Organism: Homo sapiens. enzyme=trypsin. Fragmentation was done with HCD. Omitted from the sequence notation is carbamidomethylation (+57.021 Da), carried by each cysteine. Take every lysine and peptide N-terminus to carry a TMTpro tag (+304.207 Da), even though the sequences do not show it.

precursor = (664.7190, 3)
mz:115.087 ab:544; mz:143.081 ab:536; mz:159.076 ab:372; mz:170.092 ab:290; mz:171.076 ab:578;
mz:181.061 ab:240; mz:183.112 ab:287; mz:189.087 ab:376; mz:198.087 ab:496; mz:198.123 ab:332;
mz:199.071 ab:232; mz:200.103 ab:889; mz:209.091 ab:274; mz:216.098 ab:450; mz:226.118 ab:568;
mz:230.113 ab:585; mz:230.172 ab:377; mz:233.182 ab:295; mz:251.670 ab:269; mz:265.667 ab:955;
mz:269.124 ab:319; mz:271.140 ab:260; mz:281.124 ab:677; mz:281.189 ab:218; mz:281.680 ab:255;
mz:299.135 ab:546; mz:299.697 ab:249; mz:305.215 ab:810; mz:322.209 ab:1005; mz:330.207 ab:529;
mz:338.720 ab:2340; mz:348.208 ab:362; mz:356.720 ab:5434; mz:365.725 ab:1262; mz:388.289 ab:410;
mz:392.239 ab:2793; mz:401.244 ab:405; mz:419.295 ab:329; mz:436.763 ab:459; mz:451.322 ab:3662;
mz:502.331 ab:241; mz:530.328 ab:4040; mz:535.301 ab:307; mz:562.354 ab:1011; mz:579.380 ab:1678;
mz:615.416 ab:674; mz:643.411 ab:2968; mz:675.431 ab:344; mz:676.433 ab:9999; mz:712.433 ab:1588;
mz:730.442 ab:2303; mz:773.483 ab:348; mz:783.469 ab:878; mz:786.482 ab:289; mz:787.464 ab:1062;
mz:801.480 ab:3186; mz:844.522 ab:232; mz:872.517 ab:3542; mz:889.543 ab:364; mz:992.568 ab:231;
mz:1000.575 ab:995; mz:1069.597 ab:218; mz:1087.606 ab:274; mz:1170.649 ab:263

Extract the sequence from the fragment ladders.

The precursor's neutral mass is 1991.135 Da, given m/z 664.7190 and charge 3+.

The y ions, taken from the C-terminus, build up from water plus a proton (19.018):
y1 451.322: +432.304 = K(+304.21)
y2 579.380: +128.058 = Q
y3 676.433: +97.053 = P
y 992.568: +316.135 = a gap that could be C(+57.02) + R
What is left from the last y ion to MH+: 999.57 = a gap of unknown composition

b ladder, read from the N-terminal end, beginning with a proton (1.007):
b2 530.328: +529.321 = a gap that could be P + Q, after taking off the terminal +304.21
b3 643.411: +113.083 = L/I
b4 730.442: +87.031 = S
b5 801.480: +71.038 = A
b6 872.517: +71.037 = A
b7 1000.575: +128.058 = Q
b8 1087.606: +87.031 = S

Across the two ladders, b 1087.606 to the complement of y 676.433: 229.11 = a gap that could be Q + T

What the steps support is [gap 529.321]LSAAQS[gap 229.11]PQK; they leave the rest open. L = Leu or Ile.

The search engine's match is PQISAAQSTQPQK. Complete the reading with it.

[TMTpro]-PQ accounts for the 529.321 gap (calc. 529.318).
TQ accounts for the 229.11 gap (calc. 229.106).
Its calculated mass is 1991.130 Da, and the precursor gives 1991.135.

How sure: near certain, 99%
Interpreted peaks: 676.43 -> y3, 530.33 -> b2, 451.32 -> y1, 872.52 -> b6, 801.48 -> b5, 643.41 -> b3, 338.72 -> y3 2+, 730.44 -> b4, 579.38 -> y2, 712.43 -> b4-H2O, 787.46 -> y4-NH3, 562.35 -> y2-NH3, 1000.58 -> b7, 200.10 -> internal AQ, 783.47 -> b5-H2O, 305.22 -> cleaved tag, 615.42 -> a3, 230.11 -> internal TQ, 171.08 -> internal ST-H2O, 226.12 -> internal QP, 115.09 -> internal AA-CO, 143.08 -> internal AA, 330.21 -> y3-NH3 2+, 198.09 -> internal QS-H2O, 216.10 -> internal QS, 189.09 -> internal ST, 159.08 -> internal SA, 773.48 -> a5, 198.12 -> internal QP-CO, 786.48 -> y4-H2O, 1087.61 -> b8, 1170.65 -> b9-H2O, 271.14 -> internal AAQ, 281.68 -> y2-NH3 2+, 502.33 -> a2, 844.52 -> a6, 992.57 -> y6, 1069.60 -> b8-H2O